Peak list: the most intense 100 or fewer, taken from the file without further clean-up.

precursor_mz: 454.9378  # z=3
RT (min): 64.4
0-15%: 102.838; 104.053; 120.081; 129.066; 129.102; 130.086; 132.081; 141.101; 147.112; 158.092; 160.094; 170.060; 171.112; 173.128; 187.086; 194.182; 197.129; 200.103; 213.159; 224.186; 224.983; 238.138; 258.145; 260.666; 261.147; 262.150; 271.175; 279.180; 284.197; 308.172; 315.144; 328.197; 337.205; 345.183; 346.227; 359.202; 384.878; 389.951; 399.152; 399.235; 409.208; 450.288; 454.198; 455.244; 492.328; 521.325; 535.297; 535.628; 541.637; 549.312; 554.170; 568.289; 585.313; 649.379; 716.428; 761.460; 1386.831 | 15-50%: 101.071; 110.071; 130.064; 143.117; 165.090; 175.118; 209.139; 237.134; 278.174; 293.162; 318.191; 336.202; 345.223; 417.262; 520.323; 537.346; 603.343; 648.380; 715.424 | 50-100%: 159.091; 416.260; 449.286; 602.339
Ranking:
1. HVVLAQLWAGLR (0.99)
Modified residues: none
Monoisotopic mass: 1361.7932 Da
Error: -1.2 ppm
Explained intensity: 78%
Bonds covered: 9 of 11
From protein: Interleukin-18-binding protein (IL18BP, O95998)
Protein positions: 162-173
Precursor neutral mass: 1361.792 Da
Order not shown by the fragments: H1-V2, G10-L11
Fragment annotation: 101.071 immonium Q | 110.071 immonium H | 129.066 internal AG | 143.117 internal GL-CO | 158.092 y1-NH3 | 159.091 immonium W | 160.094 immonium W iso1 | 171.112 internal GL | 175.118 y1 | 200.103 internal AQ | 209.139 a2 | 213.159 internal VL | 237.134 b2 | 238.138 b2 iso1 | 260.666 b5^2 | 271.175 y2-NH3 | 284.197 internal VLA | 293.162 y5-NH3^2 | 315.144 internal WAG | 318.191 b3-H2O | 328.197 y3-NH3 | 336.202 b3 | 337.205 b3 iso1 | 345.223 y3 | 346.227 y3 iso1 | 399.235 y4-NH3 | 416.260 y4 | 417.262 y4 iso1 | 449.286 b4 | 450.288 b4 iso1 | 492.328 a5 | 520.323 b5 | 521.325 b5 iso1 | 585.313 y5-NH3 | 602.339 y5 | 603.343 y5 iso1 | 648.380 b6 | 649.379 b6 iso1 | 715.424 y6 | 716.428 y6 iso1 | 761.460 b7

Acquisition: Sampled organism(s): Homo sapiens. Experimental condition: material: urine; method: MStern blot, Q Exactive, 75 min gradient, DDA. Proteolysis was carried out with trypsin. Fragmentation mode: HCD.